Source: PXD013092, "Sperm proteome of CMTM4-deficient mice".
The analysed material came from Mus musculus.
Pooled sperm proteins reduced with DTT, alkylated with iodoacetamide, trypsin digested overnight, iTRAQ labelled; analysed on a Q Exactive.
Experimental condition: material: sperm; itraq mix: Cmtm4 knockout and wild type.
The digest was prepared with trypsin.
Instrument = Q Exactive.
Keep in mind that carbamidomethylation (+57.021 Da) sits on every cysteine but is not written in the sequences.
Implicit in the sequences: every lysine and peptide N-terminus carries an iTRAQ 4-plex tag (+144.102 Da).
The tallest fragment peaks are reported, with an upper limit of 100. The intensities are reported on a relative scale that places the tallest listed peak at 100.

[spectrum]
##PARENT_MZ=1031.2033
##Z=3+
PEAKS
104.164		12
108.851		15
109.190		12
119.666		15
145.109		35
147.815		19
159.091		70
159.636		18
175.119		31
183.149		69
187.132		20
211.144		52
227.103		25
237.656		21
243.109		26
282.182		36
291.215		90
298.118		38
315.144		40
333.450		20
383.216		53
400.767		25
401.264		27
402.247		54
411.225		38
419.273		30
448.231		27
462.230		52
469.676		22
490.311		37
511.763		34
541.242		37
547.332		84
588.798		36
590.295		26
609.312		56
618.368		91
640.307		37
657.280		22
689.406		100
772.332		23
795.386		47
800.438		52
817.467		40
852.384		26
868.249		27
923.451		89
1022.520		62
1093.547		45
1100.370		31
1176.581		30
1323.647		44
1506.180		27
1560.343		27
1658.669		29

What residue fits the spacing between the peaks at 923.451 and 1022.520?
The peaks are 99.069 apart, matching valine (V) with residue mass 99.068.

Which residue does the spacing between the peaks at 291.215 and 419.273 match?
The gap equals 128.058 and corresponds to glutamine (Q), which has a residue mass of 128.059.

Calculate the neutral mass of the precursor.
Evaluating 3 × (m/z − 1.00728) gives 3090.588 Da.

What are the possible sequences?
THPEWQVATEPIAEWQNIQAAGAQK
Confidence: 99%

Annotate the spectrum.
145.109,intact tag
159.091,immonium W
183.149,internal PI-CO
211.144,internal PI
227.103,internal PE
243.109,internal QN
282.182,internal PIA
291.215,y(1)
315.144,internal WQ
383.216,b(2)
401.264,y(2)-H2O
402.247,y(2)-NH3
411.225,internal EPIA
419.273,y(2)
462.230,b(6)++
490.311,y(3)
511.763,b(7)++
541.242,internal PEWQ
547.332,y(4)
588.798,b(9)-H2O++
609.312,b(4)
618.368,y(5)
640.307,internal PEWQV
689.406,y(6)
795.386,b(5)
800.438,y(7)-NH3
817.467,y(7)
923.451,b(6)
1022.520,b(7)
1093.547,b(8)
1323.647,b(10)

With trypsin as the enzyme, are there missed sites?
No, none.

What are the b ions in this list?
b2, b4, b5, b6, b7, b8 and b10.

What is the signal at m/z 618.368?
The signal at m/z 618.368 corresponds to y(5), namely the last 5 residues (AGAQK), charge 1+.